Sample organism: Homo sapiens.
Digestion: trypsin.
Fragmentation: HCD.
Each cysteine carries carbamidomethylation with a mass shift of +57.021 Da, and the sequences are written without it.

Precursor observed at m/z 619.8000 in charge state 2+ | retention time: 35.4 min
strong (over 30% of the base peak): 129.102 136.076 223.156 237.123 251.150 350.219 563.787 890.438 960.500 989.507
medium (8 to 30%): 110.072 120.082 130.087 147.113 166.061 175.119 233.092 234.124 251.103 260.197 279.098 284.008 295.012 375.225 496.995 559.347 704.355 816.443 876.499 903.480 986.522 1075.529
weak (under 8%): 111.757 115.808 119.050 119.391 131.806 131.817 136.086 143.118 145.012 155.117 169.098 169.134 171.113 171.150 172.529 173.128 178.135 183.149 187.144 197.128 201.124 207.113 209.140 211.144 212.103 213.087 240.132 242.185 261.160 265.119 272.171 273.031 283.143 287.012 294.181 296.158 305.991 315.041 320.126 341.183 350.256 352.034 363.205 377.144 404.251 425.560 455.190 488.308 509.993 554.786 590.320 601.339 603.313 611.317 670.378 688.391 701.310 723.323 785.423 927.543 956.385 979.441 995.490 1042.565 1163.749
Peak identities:
mz,ion
147.113,y1 +K
260.197,y2 +L
375.225,y3 +D
488.308,y4 +L
559.347,y5 +A
688.391,y6 +Q[Deamidated]
816.443,y7 +Q
903.480,y8 +S
960.500,y9 +G
1075.529,y10 +D
279.098,b2 +YD
129.102,y1-18
130.087,y1-17
242.185,y2-18
670.378,y6-18
251.103,a2
136.076,Imm-Y
Hits: {"YDGSQQ[Deamidated]ALDLK": "more likely than not", "YDGSQ[Deamidated]QALDLK": "less likely"}
Species: Homo sapiens | Neutral mass: 1237.585 Da